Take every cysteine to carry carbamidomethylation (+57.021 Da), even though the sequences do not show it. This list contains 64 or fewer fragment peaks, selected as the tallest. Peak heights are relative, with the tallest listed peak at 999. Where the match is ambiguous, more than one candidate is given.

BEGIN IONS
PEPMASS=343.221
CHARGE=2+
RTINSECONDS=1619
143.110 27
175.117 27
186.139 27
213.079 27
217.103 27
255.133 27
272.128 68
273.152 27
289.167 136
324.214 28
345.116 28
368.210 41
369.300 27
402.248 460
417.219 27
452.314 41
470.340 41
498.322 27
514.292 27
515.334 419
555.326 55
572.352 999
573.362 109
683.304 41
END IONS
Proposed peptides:
- LLGLGGR - 0.80
- LGLLGGR - 0.05
The order of two neighbouring residues is in doubt.
Precursor neutral mass: 684.427 Da
Peak annotations, assuming the first:
175.117 → y1
289.167 → y3
402.248 → y4
555.326 → y6-NH3
572.352 → y6

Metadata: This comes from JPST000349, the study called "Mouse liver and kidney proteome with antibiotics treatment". The sample comes from Mus musculus. Liver and kidney membrane fractions (crude and plasma membrane), digested and analysed on a TripleTOF 5600 in information-dependent acquisition mode. Proteolysis was carried out with trypsin. What were the spectra measured on? TripleTOF 5600.